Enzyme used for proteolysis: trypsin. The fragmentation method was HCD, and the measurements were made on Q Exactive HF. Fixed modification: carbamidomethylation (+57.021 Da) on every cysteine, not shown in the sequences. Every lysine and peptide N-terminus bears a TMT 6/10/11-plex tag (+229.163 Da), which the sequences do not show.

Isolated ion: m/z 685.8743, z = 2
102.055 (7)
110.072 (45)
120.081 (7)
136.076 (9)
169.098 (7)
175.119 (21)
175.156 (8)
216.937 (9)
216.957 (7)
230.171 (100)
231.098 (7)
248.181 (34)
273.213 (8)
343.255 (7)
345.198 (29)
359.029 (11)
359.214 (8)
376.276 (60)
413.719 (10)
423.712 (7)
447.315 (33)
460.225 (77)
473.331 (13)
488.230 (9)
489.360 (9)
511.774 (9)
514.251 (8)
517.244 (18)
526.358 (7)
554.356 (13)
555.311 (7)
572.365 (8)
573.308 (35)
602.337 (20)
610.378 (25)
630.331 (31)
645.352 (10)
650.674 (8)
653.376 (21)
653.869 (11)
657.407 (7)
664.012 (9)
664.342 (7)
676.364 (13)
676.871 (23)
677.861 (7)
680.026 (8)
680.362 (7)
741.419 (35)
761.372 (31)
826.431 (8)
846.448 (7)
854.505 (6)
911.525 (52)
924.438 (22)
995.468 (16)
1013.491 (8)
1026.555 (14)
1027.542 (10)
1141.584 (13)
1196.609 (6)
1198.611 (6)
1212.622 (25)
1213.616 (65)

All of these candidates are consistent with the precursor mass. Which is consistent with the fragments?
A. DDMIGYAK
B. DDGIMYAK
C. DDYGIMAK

DDGIMYAK, choice B. The b and y ion matches total 10 for A, 14 for B and 8 for C.

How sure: confident, 99%
What each peak is: 136.076 (imm(Y)); 230.171 (tag ion); 345.198 (b1); 376.276 (y1); 447.315 (y2); 460.225 (b2); 517.244 (b3); 602.337 (a4); 610.378 (y3); 630.331 (b4); 676.871 (p-H2O(2+)); 741.419 (y4); 761.372 (b5); 854.505 (y5); 911.525 (y6); 924.438 (b6); 995.468 (b7); 1026.555 (y7)